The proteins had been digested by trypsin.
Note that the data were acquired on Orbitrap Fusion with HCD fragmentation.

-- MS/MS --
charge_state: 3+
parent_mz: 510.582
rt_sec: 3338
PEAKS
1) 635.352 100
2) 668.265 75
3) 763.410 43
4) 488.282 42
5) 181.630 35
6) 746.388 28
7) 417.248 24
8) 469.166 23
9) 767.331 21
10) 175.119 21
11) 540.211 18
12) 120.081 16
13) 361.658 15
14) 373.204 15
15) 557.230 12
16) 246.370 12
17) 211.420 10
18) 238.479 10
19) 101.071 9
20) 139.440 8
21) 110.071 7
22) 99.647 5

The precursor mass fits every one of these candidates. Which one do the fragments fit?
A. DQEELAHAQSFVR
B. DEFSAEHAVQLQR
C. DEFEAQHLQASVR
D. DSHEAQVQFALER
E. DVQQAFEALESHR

D, that is, DSHEAQVQFALER.

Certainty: 0.99
Assigned peaks:
175.119	y1 +R
417.248	y3 +LE
488.282	y4 +A
635.352	y5 +F
763.410	y6 +Q
469.166	b4
540.211	b5 +A
668.265	b6 +Q
767.331	b7 +V
746.388	y6-NH3
373.204	y6-H2O++
101.071	imm. Q
110.071	imm. H
120.081	imm. F